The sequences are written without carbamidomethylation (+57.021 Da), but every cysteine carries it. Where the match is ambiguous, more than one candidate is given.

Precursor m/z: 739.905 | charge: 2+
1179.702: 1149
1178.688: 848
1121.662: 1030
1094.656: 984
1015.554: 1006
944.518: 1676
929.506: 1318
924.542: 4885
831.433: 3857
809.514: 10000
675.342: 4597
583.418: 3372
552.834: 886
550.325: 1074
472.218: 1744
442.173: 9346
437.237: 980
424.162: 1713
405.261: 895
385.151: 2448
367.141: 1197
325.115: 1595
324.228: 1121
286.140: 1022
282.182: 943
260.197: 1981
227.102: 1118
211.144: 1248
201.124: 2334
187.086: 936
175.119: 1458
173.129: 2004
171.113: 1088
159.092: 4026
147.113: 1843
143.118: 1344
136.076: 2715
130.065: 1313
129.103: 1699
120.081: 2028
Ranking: {"[Gln->pyro-Glu]-QSWGLDPEPLILK": "90%"}
Modifications: cyclisation to pyroglutamate on the N-terminus
Bond coverage: 7 of 12
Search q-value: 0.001
Residues the ladder does not order: Q1-W3, P7-E8, P9-I11
Identified fragments: {"809.514": "y7", "442.173": "b4", "924.542": "y8", "159.092": "imm(W)", "583.418": "y5", "385.151": "b3", "260.197": "y2", "147.113": "y1", "472.218": "internal WGLD", "424.162": "b4-H2O", "129.103": "y1-H2O", "143.118": "internal GL-CO", "211.144": "internal PL", "367.141": "b3-H2O", "324.228": "internal PLI", "227.102": "internal PE", "171.113": "internal GL", "550.325": "internal PEPLI", "286.140": "internal GLD", "1094.656": "y10", "437.237": "internal PEPL", "405.261": "y7++"}

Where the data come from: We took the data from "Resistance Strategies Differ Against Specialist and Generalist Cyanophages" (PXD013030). Sample conditions: organism: Synechococcus; treatment: cyanophage infection. The sample was digested using trypsin. Which instrument and fragmentation? Q Exactive and HCD.